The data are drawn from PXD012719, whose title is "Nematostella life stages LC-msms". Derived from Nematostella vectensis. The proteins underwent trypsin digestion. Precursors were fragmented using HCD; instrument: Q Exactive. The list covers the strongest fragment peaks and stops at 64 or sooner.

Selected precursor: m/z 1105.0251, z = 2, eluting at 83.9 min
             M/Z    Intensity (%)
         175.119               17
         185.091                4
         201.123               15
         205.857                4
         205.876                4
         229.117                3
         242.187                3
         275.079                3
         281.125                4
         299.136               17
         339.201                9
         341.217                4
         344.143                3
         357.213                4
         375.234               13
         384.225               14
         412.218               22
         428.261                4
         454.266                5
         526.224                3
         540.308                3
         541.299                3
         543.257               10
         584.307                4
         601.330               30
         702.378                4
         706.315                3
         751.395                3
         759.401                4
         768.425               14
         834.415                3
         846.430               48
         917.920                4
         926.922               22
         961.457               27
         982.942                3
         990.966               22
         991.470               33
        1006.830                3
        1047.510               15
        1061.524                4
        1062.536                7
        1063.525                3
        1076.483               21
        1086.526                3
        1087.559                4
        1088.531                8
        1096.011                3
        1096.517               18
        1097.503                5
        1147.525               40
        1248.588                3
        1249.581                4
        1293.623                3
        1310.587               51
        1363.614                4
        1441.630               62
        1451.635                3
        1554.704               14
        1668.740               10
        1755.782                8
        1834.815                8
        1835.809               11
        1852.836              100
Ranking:
1. DLKPSNIMYADDSGTPESLR - 99%
Mods: none; Elemental formula: C93H149N25O35S; Calculated mass: 2208.0369 Da; Precursor error: -0.5 ppm; Explained intensity: 89%; Bonds covered: 17 of 19; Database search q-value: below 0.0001; Protein: non-specific serine/threonine protein kinase (NEMVEDRAFT_v1g135493, A7SWM6); Location: 473-492; Protein's organism: Nematostella vectensis; Measured neutral mass: 2208.036 Da; Order not shown by the fragments: P16-E17, S18-L19
Fragment annotation: 175.119 y1, 185.091 PS internal, 201.123 a2, 229.117 b2, 242.187 LK internal, 281.125 PSN-H2O internal, 299.136 PSN internal, 339.201 b3-H2O, 357.213 b3, 375.234 y3, 412.218 PSNI internal, 454.266 b4, 541.299 b5, 543.257 PSNIM internal, 584.307 y5-NH3, 601.330 y5, 702.378 y6, 751.395 b7-NH3, 759.401 y7, 768.425 b7, 846.430 y8, 917.920 b17 2+, 926.922 y17 2+, 961.457 y9, 990.966 y18 2+, 991.470 y18 2+ isotope, 1047.510 y19 2+, 1062.536 b9, 1076.483 y10, 1096.011 precursor-H2O 2+, 1096.517 precursor-NH3 2+, 1147.525 y11, 1248.588 b11, 1249.581 b11 isotope, 1310.587 y12, 1363.614 b12, 1441.630 y13, 1554.704 y14, 1668.740 y15, 1755.782 y16, 1834.815 b17, 1835.809 y17-NH3, 1852.836 y17